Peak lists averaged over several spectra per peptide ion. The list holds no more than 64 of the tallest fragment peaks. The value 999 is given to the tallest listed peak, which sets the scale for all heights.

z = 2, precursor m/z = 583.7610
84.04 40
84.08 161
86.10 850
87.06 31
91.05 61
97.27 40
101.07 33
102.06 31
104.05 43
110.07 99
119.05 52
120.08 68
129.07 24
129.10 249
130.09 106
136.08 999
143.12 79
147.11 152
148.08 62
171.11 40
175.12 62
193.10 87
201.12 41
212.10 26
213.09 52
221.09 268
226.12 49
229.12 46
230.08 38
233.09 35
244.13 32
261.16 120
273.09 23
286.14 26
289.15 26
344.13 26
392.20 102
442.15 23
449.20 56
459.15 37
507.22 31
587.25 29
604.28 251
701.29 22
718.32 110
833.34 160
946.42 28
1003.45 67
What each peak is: 147.11 -> y1 +K, 261.16 -> y2 +N, 392.20 -> y3 +M, 507.22 -> y4 +D, 604.28 -> y5 +P, 718.32 -> y6 +N, 833.34 -> y7 +D, 946.42 -> y8 +I, 1003.45 -> y9 +G, 221.09 -> b2 +YG, 449.20 -> b4 +ID, 129.10 -> y1-H2O, 130.09 -> y1-NH3, 244.13 -> y2-NH3, 587.25 -> y5-NH3, 701.29 -> y6-NH3, 193.10 -> a2, 143.12 -> int(GI-CO), 171.11 -> int(GI), 201.12 -> int(ID-CO), 212.10 -> int(NP), 213.09 -> int(PD), 229.12 -> int(ID), 230.08 -> int(DN), 286.14 -> int(GID), 344.13 -> int(PDM), 442.15 -> int(DNPD), 84.08 -> K-NH3 immonium, 86.10 -> L/I immonium, 87.06 -> N immonium, 104.05 -> M immonium, 136.08 -> Y immonium
Sequence: YGIDNPDMNK (near certain, 99%)
Molecular formula: C49H75N13O18S
Calculated mass: 1165.5074 Da
Share of listed intensity explained: 85%
Cleavages seen: 9 of 9

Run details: The sample was taken from Escherichia coli. Fragmentation used: HCD.